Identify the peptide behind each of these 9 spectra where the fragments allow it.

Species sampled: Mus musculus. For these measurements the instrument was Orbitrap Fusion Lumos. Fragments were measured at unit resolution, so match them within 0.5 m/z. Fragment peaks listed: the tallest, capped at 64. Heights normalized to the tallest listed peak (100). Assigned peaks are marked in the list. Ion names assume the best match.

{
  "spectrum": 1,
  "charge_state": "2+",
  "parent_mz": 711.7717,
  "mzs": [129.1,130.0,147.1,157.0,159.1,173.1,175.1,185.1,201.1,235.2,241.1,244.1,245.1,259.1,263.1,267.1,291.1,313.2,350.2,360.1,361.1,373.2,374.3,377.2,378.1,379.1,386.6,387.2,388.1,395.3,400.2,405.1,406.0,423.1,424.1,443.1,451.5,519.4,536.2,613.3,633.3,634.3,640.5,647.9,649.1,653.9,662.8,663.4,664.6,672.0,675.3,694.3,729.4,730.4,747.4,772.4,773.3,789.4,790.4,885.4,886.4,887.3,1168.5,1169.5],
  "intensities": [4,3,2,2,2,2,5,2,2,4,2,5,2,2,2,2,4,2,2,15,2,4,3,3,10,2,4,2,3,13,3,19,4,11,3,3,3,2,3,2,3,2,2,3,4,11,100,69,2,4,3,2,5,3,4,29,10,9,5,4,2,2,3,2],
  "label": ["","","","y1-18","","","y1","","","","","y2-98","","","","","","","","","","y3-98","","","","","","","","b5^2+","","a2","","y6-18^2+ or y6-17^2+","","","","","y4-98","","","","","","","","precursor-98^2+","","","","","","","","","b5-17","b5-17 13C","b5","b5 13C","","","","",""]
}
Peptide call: [+42.0106]-Y[+79.9663]FKEVYES[+79.9663]R - very likely; or Y[+79.9663]FK[+42.0106]EVYES[+79.9663]R - long shot
The site of the modification is ambiguous.
Precursor error: -1.2 ppm
Neutral mass: 1421.529 Da
Order taken from the database: Y1-V5, Y6-S8

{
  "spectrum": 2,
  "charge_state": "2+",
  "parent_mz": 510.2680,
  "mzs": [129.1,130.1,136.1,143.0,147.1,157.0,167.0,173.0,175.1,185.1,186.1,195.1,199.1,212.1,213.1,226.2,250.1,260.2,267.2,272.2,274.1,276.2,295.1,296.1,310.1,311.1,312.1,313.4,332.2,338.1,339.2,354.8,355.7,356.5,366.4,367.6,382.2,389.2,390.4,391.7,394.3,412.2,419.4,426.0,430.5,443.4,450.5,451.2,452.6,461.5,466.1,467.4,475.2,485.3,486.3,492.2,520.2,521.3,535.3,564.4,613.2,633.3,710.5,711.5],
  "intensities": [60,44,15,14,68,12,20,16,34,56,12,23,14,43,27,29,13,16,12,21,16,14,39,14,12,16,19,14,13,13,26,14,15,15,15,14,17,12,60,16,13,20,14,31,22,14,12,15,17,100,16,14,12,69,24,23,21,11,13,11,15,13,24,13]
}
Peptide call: unidentified
Neutral mass: 1018.521 Da

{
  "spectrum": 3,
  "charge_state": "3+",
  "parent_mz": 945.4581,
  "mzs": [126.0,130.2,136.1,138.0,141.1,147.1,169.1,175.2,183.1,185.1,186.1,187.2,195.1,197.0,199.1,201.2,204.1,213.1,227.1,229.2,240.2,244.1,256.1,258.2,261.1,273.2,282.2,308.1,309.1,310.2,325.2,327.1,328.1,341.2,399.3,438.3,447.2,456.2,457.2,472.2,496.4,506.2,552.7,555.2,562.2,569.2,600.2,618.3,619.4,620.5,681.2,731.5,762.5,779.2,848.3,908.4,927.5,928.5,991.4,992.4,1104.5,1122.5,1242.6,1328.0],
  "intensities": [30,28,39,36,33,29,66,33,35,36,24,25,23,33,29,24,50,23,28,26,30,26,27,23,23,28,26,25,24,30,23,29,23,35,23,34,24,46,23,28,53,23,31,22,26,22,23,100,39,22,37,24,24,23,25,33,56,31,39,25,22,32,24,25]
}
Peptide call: no peptide assigned
Neutral mass: 2833.352 Da

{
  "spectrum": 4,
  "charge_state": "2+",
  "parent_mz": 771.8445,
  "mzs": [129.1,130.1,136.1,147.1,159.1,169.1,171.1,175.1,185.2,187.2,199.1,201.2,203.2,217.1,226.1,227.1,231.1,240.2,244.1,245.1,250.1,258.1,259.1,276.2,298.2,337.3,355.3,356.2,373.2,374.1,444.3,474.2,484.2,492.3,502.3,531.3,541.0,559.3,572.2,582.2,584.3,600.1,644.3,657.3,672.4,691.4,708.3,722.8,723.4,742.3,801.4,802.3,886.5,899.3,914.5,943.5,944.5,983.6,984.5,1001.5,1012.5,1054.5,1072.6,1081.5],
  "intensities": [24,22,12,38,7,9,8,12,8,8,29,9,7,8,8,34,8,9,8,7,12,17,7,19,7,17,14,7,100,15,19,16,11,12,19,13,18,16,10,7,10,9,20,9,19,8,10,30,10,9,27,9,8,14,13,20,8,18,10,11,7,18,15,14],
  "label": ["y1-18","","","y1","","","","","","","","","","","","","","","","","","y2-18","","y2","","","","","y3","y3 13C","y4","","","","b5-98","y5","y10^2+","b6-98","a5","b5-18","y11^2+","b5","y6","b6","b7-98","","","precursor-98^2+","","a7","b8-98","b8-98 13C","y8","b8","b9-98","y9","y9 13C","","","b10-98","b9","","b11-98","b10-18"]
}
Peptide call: [-18.0106]-ES[+79.9663]PSHGLELSAPEK - likely; or [-18.0106]-ESPS[+79.9663]HGLELSAPEK - long shot
The site of the modification is ambiguous.
From protein: Long-chain-fatty-acid--CoA ligase ACSBG1 (Acsbg1, Q99PU5)
Protein positions: 52-65
Neutral mass: 1541.674 Da

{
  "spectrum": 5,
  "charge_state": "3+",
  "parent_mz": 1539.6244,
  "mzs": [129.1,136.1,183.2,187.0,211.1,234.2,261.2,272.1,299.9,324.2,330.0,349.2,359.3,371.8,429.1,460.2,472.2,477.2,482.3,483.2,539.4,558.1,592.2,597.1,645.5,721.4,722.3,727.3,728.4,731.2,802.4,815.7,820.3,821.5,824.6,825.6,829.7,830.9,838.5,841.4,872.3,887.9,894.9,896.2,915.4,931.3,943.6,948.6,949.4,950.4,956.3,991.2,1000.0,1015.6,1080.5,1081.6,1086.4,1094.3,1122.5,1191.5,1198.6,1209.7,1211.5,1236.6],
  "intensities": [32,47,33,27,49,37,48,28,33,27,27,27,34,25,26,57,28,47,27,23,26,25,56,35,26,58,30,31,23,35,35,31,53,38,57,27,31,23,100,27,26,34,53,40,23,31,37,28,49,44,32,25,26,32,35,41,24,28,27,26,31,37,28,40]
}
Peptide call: no reliable match
Neutral mass: 4615.851 Da

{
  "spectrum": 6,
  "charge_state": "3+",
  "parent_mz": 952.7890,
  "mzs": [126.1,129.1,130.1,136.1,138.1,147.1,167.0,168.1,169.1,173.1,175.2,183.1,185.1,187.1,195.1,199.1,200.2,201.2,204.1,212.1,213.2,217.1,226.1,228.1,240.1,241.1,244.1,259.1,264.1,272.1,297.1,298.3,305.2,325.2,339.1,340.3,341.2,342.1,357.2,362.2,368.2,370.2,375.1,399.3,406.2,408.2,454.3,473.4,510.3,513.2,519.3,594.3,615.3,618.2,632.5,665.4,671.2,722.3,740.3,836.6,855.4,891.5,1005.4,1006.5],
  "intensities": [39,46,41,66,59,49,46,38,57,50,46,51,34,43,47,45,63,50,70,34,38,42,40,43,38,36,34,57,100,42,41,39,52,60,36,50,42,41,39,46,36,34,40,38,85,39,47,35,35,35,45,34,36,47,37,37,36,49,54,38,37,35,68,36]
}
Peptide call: no peptide assigned
Neutral mass: 2855.345 Da

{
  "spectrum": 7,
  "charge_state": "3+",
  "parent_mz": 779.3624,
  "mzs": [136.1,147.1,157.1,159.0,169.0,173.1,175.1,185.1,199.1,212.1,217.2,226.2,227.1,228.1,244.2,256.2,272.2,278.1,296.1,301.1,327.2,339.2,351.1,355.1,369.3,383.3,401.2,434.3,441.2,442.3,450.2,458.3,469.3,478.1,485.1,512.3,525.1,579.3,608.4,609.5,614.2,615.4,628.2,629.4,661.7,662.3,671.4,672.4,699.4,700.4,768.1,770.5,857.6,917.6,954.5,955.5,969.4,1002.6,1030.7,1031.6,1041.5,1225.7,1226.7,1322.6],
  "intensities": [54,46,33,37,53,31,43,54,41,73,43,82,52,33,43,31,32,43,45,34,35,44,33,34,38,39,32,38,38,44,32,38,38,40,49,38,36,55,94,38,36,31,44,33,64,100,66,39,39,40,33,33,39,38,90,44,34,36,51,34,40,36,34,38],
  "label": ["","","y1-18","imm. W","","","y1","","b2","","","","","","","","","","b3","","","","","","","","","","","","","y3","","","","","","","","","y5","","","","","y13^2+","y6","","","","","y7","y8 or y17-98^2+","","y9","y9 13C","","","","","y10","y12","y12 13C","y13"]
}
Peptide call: [-18.0106]-ESPAGTPNPT[+79.9663]PPSSPSVGGVPWR - toss-up; or [-18.0106]-ESPAGT[+79.9663]PNPTPPSSPSVGGVPWR - toss-up
The site of the modification is ambiguous.
From protein: Serine/threonine-protein kinase BRSK2 (Brsk2, Q69Z98)
Protein positions: 455-477
Neutral mass: 2335.065 Da

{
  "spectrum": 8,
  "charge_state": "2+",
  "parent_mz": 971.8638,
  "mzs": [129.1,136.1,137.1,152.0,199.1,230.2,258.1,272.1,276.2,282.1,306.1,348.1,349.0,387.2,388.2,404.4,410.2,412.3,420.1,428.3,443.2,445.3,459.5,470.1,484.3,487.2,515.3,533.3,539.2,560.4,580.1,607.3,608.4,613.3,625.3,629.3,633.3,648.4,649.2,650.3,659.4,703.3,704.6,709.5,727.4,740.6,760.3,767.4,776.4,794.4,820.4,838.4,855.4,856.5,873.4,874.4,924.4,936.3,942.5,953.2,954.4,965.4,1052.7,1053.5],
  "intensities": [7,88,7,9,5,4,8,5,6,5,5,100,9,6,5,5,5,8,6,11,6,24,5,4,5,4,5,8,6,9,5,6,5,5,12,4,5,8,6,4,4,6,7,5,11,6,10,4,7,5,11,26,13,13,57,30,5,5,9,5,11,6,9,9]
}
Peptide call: no confident match
Neutral mass: 1941.713 Da

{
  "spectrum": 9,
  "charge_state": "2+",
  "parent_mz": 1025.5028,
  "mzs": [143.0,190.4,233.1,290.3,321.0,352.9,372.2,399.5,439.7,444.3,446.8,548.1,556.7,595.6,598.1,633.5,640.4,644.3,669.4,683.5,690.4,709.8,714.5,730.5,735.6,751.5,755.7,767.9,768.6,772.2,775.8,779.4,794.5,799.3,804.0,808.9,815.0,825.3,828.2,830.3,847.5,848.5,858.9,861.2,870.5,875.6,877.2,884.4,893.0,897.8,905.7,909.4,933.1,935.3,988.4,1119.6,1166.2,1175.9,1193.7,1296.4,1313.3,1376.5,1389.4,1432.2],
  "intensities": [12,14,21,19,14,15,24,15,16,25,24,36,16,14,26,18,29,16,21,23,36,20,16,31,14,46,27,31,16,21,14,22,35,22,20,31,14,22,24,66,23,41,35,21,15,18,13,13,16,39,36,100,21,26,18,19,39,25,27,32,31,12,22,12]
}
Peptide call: no peptide assigned
Neutral mass: 2048.991 Da